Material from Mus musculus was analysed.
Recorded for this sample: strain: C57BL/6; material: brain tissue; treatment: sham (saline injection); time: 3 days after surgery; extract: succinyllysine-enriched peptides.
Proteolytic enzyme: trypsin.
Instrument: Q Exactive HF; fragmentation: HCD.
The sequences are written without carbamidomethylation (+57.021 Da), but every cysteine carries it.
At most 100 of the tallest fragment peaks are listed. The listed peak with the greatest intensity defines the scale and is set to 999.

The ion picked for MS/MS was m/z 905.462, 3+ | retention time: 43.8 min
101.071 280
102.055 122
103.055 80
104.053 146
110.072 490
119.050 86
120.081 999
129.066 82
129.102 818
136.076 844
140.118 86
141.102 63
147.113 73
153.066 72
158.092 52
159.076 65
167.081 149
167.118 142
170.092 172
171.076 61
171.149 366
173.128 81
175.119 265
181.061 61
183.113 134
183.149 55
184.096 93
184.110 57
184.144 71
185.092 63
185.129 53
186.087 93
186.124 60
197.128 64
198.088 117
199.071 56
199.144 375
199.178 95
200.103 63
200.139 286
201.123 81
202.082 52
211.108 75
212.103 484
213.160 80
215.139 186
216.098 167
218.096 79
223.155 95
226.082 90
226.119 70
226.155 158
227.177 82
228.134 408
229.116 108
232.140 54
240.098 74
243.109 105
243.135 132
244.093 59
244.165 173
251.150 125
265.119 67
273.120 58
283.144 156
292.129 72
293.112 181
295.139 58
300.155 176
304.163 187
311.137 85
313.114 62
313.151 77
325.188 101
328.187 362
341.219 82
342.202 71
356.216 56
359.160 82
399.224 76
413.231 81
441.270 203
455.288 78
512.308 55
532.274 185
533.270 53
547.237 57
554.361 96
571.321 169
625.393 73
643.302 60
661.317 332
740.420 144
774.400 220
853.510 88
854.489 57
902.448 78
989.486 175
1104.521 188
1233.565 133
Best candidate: VVELLADIVQNSSLEDSQIEK[Succinyl]ER - secure, 99%
Modifications: succinylation on K21 | Elemental formula: C115H192N30O45 | Calculated monoisotopic mass: 2713.3658 Da | Organism: Mus musculus | Neutral mass: 2713.364 Da | Order not fixed by the main ion series: V9-L14, S17-Q18
Marked peaks: 101.071 imm. Q | 102.055 imm. E | 158.092 y1-NH3 | 171.149 a2 | 175.119 y1 | 199.144 b2 | 300.155 internal LAD | 304.163 y2 | 328.187 b3 | 341.219 internal IVQ | 342.202 internal VEL | 356.216 internal ELL | 399.224 internal ADIV | 441.270 b4 | 455.288 internal VELL | 532.274 y3 | 554.361 b5 | 625.393 b6 | 643.302 y4-H2O | 661.317 y4 | 740.420 b7 | 774.400 y5 | 853.510 b8 | 989.486 y7 | 1104.521 y8 | 1233.565 y9